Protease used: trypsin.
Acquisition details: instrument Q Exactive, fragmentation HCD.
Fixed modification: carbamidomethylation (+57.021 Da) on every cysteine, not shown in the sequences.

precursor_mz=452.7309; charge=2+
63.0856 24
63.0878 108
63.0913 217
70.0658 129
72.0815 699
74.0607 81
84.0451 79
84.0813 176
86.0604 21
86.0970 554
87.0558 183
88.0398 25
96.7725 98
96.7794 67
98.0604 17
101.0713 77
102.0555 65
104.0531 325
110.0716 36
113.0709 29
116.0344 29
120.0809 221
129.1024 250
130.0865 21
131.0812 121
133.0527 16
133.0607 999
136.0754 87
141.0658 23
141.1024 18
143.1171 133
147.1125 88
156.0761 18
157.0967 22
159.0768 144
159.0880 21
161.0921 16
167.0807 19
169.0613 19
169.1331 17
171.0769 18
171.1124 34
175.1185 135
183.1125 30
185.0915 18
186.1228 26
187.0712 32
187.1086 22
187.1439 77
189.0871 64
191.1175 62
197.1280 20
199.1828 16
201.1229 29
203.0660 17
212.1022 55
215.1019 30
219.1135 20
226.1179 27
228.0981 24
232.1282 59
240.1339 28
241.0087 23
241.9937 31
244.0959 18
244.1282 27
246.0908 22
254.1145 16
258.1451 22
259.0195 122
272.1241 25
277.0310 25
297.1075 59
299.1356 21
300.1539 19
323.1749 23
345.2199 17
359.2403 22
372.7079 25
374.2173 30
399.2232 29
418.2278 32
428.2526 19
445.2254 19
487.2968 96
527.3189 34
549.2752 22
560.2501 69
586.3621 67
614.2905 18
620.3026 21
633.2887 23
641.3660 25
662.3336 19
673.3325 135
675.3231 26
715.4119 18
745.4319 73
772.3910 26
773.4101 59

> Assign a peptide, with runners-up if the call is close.
1) MNKADLVN (confidence 98%)

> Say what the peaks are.
* 72.0815 = imm. V
* 84.0813 = imm. K-NH3
* 86.0970 = imm. L/I
* 87.0558 = imm. N
* 88.0398 = imm. D
* 104.0531 = imm. M
* 116.0344 = y1-NH3
* 133.0607 = y1
* 159.0768 = AD-CO internal
* 187.0712 = AD internal
* 215.1019 = y2-NH3
* 232.1282 = y2
* 246.0908 = b2
* 300.1539 = ADL internal
* 345.2199 = y3
* 399.2232 = ADLV internal
* 428.2526 = KADL internal
* 445.2254 = b4
* 560.2501 = b5
* 641.3660 = y6-H2O
* 673.3325 = b6
* 772.3910 = b7
* 773.4101 = y7